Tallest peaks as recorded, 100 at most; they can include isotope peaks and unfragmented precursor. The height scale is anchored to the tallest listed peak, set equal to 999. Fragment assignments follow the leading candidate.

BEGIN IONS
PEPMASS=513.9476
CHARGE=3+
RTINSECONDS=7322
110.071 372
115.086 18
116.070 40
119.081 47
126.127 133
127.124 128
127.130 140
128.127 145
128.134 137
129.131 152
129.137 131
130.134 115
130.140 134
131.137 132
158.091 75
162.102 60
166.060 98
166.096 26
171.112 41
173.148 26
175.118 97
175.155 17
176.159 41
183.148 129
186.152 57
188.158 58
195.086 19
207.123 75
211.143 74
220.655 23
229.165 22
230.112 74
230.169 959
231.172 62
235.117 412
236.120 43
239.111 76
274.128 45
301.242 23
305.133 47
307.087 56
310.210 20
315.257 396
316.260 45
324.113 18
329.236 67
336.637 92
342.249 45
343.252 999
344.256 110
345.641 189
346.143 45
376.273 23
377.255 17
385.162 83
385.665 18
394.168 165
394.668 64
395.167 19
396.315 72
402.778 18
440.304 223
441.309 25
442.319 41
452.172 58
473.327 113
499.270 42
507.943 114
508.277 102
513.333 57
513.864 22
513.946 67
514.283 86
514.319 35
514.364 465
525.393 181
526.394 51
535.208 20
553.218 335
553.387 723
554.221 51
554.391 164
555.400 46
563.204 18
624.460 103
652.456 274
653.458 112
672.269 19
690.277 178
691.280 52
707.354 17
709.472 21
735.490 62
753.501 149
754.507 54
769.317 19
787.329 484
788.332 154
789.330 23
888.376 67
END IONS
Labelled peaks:
y(1): 175.118
y(2): 324.113
y(3): 452.172
y(4): 553.218
y(5): 690.277
y(5)^2: 345.641
y(6): 787.329
y(6)^2: 394.168
y(7): 888.376
b(1): 343.252
b(2): 440.304
b(3): 553.387
b(4): 652.456
b(5): 753.501
y(1)-NH3: 158.091
y(2)-NH3: 307.087
y(4)-H2O: 535.208
y(5)-H2O: 672.269
y(5)-H2O^2: 336.637
y(6)-H2O: 769.317
y(6)-H2O^2: 385.162
b(5)-H2O: 735.490
a(1): 315.257
a(3): 525.393
a(4): 624.460
prec-H2O^3: 507.943
prec^3: 513.946
int. PL-CO: 183.148
int. PH-CO: 207.123
int. PL: 211.143
int. TQ: 230.112
int. PH: 235.117
int. HT: 239.111
int. PLV: 310.210
imm. H: 110.071
intact tag: 230.169
reporter: 126.127
reporter: 127.124
reporter: 127.130
reporter: 128.127
reporter: 128.134
reporter: 129.131
reporter: 129.137
reporter: 130.134
reporter: 130.140
reporter: 131.137
intact tag iso1: 231.172
int. PH iso1: 236.120
a(1) iso1: 316.260
b(1) iso1: 344.256
y(5)^2 iso1: 346.143
y(6)-H2O^2 iso1: 385.665
y(6)^2 iso1: 394.668
y(6)^2 iso2: 395.167
b(2) iso1: 441.309
prec-H2O^3 iso1: 508.277
prec^3 iso1: 514.283
a(3) iso1: 526.394
y(4) iso1: 554.221
b(3) iso1: 554.391
b(4) iso1: 653.458
y(5) iso1: 691.280
b(5) iso1: 754.507
y(6) iso1: 788.332
y(6) iso2: 789.330
Proposed peptide: (+229.16)-LPLVTPHTQC(+45.99)R (0.99)
Mods: a TMT 6/10/11-plex tag on the N-terminus and methylthio (MMTS) blocking on C10; Elemental formula: C64[13C]4H115N18[15N]O17S2; Matched intensity: 85%; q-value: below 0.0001; Protein: 26S proteasome regulatory subunit 4 (Psmc1, P62192); Position in protein: 49-59; Protein's organism: Mus musculus; Measured neutral mass: 1538.821 Da; Residues whose order the peaks leave open: none

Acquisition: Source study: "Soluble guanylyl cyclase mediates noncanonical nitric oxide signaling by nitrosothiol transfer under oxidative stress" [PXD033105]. The study covers Mus musculus and Rattus norvegicus. Digestion of the proteins employed trypsin. Spectrometer: Q Exactive HF.